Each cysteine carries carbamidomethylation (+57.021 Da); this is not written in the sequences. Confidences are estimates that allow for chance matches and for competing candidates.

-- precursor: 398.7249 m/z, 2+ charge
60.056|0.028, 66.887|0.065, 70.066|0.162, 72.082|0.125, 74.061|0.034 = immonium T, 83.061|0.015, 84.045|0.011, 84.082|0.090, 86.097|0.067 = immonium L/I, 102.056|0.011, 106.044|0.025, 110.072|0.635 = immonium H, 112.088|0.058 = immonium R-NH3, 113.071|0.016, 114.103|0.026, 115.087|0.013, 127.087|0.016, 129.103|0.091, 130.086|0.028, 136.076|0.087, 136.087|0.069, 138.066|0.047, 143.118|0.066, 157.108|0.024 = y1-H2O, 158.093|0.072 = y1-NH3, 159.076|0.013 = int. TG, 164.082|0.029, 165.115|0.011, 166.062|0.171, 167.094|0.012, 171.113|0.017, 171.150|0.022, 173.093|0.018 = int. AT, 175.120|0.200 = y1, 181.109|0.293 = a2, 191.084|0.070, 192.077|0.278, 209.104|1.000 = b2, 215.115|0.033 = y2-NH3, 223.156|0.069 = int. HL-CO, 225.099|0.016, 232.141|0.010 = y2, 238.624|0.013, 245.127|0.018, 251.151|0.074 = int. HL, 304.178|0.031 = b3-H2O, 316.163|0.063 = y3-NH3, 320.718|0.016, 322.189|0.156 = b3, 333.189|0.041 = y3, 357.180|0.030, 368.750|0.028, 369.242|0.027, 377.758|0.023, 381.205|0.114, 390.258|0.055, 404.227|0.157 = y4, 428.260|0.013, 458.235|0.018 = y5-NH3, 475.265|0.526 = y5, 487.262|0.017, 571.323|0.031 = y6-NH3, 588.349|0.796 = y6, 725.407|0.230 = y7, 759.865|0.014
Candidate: AHLAATGR
Assignment confidence: 0.99
Formula: C33H57N13O10 | Explained intensity: 70% | Cleavages seen: 7 of 7 | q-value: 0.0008 | Protein match: Succinyl-diaminopimelate desuccinylase (dapE2, A0ABY3YYW8) | Location: 139-146 | Organism: Streptomyces rimosus | Precursor neutral mass: 795.435 Da

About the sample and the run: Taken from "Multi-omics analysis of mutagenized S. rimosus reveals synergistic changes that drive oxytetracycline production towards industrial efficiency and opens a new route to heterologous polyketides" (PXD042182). Sample organism: Streptomyces rimosus subsp. rimosus. Conditions of this sample: material: cells. The proteins had been digested by trypsin. Acquisition was done on Q Exactive HF. These are deconvoluted peaks, so an ion of higher charge, the precursor included, can appear at its 1+ m/z.